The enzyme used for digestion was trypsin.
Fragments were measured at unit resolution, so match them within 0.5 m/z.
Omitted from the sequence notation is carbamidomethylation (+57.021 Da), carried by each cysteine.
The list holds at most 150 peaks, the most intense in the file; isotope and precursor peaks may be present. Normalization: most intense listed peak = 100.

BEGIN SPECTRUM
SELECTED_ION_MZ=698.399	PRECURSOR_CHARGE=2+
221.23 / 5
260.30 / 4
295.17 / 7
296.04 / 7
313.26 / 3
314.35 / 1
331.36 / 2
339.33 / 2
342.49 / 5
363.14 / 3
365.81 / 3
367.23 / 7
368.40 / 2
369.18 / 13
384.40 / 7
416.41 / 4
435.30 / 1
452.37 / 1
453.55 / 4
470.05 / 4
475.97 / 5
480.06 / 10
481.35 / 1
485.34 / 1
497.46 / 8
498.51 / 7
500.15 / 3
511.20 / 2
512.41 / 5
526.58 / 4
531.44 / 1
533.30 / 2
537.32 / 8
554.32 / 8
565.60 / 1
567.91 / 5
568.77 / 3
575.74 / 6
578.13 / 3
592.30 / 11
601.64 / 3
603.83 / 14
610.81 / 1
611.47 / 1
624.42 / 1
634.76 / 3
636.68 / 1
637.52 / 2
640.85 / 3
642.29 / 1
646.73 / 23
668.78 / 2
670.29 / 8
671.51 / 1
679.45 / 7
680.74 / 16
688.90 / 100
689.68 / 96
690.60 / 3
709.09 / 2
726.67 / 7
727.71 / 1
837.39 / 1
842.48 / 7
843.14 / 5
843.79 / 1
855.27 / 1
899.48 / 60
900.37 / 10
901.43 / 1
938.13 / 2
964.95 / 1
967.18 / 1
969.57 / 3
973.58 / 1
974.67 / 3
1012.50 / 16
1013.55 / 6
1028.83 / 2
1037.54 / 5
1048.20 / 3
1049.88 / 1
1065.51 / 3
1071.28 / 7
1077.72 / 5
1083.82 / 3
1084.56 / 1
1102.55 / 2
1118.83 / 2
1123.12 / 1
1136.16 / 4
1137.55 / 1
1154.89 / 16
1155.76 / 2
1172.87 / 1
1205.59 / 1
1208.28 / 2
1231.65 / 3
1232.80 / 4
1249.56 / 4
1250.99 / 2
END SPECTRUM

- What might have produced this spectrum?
  QIAAIGGDPLEALK
Reliability: almost certain

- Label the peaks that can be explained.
  260.30 y2; 295.17 b3-H2O; 296.04 b3-NH3; 367.23 b4-NH3; 368.40 b4-NH3 M+1; 480.06 b5-NH3; 497.46 b5; 537.32 b6-NH3; 554.32 b6; 670.29 y6; 688.90 precursor-H2O^2+; 842.48 y8; 899.48 y9; 900.37 y9 M+1; 1012.50 y10; 1013.55 y10 M+1; 1154.89 y12; 1155.76 y12 M+1; 1231.65 b13-H2O; 1232.80 b13-NH3